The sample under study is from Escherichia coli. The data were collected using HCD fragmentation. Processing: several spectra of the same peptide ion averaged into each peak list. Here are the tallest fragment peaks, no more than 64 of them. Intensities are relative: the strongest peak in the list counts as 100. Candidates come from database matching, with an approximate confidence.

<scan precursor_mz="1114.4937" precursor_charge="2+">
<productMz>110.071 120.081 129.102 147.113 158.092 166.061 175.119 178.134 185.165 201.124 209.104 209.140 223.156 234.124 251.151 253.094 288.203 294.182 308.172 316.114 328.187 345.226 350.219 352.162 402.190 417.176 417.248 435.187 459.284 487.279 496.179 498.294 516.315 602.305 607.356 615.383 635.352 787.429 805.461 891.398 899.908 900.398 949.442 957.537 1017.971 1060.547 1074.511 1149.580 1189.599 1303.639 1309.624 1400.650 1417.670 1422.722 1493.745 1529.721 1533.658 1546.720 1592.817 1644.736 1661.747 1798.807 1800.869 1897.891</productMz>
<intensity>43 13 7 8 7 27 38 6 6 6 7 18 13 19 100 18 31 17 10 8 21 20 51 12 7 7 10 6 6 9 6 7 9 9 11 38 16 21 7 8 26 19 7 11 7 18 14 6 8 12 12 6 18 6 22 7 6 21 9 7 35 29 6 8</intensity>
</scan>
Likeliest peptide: LHVHDENNEC(ph)GIGDVVEIR
Confidence in the match: 0.99
Modified residues: phosphorylation on C10
Elemental formula: C89H143N28O35PS
Calculated monoisotopic mass: 2226.9729 Da
Matched intensity: 43%
Source protein: Small ribosomal subunit protein uS17 (rpsQ, P0AG63)
Stretches of unproven order: L1-H2, E6-C10, G11-I12, G13-D14
Labelled peaks:
H immonium 110.071
y1-NH3 158.092
y1 175.119
a2 223.156
b2 251.151
y2 288.203
internal VVE 328.187
b3 350.219
internal VHD 352.162
y3 417.248
a4 459.284
b4 487.279
internal HDEN 496.179
y4 516.315
b5 602.305
y5 615.383
y7 787.429
y9 957.537